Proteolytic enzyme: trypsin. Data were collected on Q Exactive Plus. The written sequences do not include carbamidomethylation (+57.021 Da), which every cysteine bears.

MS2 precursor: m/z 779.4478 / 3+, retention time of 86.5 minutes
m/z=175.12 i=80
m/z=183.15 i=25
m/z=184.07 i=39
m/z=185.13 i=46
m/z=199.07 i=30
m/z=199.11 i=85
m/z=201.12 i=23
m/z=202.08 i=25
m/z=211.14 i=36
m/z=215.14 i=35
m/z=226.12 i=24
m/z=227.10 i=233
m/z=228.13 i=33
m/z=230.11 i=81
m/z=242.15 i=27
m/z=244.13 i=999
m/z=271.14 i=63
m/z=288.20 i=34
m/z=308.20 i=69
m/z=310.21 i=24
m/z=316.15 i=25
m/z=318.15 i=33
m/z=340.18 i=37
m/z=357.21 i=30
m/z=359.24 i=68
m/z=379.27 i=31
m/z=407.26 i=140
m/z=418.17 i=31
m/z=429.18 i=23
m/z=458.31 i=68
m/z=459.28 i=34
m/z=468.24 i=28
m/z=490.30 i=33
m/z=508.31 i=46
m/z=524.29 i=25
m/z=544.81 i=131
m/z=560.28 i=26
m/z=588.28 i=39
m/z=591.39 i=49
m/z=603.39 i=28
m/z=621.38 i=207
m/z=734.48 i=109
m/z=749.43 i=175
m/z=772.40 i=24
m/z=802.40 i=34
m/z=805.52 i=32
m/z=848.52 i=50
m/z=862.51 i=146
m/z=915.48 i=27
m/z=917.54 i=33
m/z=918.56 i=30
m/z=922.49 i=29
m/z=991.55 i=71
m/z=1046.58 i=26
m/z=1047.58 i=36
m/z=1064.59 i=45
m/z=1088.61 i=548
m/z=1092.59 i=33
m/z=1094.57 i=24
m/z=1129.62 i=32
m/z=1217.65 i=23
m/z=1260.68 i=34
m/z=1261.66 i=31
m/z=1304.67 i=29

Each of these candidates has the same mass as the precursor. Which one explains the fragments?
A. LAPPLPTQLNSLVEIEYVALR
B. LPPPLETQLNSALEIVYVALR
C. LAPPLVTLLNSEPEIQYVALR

C (LAPPLVTLLNSEPEIQYVALR). In terms of matched b and y ions, the counts are 6 for A, 8 for B and 15 for C.

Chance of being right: 99%
Peaks accounted for:
* 175.12 = y1 +R
* 288.20 = y2 +L
* 359.24 = y3 +A
* 458.31 = y4 +V
* 621.38 = y5 +Y
* 749.43 = y6 +Q
* 862.51 = y7 +I
* 991.55 = y8 +E
* 1088.61 = y9 +P
* 544.81 = y9^2
* 1217.65 = y10 +E
* 1304.67 = y11 +S
* 185.13 = b2 +LA
* 591.39 = b6
* 805.52 = b8 +TL
* 308.20 = internal PPL
* 310.21 = internal PLV
* 340.18 = internal PEI
* 407.26 = internal PPLV
* 468.24 = internal PEIQ
* 508.31 = internal PPLVT